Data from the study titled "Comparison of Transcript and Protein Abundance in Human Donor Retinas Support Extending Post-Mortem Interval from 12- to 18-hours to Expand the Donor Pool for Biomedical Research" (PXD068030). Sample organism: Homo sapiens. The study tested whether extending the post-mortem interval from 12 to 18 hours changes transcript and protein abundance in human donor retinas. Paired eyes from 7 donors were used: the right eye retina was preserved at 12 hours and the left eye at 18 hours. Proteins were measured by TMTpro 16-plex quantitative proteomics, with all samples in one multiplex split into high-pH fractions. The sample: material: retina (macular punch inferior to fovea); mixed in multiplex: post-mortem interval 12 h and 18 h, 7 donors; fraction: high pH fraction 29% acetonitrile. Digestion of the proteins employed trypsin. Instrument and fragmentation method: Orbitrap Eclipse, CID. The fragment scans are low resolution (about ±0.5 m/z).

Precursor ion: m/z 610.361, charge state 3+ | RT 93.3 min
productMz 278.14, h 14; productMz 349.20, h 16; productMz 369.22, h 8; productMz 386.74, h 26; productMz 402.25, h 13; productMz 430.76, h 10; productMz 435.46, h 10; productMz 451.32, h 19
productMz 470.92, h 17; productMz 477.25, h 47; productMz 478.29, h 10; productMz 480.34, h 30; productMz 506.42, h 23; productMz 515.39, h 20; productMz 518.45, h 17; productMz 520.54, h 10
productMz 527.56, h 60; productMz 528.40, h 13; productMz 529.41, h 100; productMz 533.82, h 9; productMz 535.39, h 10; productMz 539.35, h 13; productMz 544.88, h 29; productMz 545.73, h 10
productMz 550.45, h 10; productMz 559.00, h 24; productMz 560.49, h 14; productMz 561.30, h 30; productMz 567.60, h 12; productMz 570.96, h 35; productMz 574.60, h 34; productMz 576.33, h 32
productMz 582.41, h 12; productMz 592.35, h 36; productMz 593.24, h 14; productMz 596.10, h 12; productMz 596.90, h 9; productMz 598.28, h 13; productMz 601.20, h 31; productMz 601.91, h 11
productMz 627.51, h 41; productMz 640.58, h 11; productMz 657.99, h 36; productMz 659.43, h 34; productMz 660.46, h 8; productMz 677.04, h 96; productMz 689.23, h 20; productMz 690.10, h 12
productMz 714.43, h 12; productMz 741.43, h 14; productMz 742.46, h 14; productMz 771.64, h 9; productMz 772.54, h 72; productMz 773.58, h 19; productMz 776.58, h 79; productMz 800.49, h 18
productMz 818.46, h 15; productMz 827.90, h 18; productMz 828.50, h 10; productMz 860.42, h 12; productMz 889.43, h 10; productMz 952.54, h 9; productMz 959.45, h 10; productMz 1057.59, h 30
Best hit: [TMTpro]-VLAALPAAELVQACR
Match confidence: 99%
Modified residues: a TMTpro tag on the N-terminus
Calculated monoisotopic mass: 1828.0565 Da
Share of listed intensity explained: 49%
Bonds covered: 9 of 14
Source protein: F-box only protein 2 (FBXO2, Q9UK22)
Protein positions: 58-72
Taxon: Homo sapiens
Order taken from the database: V1-A4, P6-A7, C14-R15
Fragment matches:
- y10++, 529.41
- b11++, 677.04
- b13++, 776.58
- b5, 772.54
- y4, 477.25
- b10++, 627.51
- b9++, 570.96
- b4, 659.43
- y5, 576.33
- y10, 1057.59
- b8++, 506.42
- b5 13C, 773.58
- b7++, 470.92
- y3, 349.20
- y7, 818.46
- a3, 560.49
- b12++, 741.43
- y2, 278.14
- y8, 889.43
- y4 13C, 478.29
- b4 13C, 660.46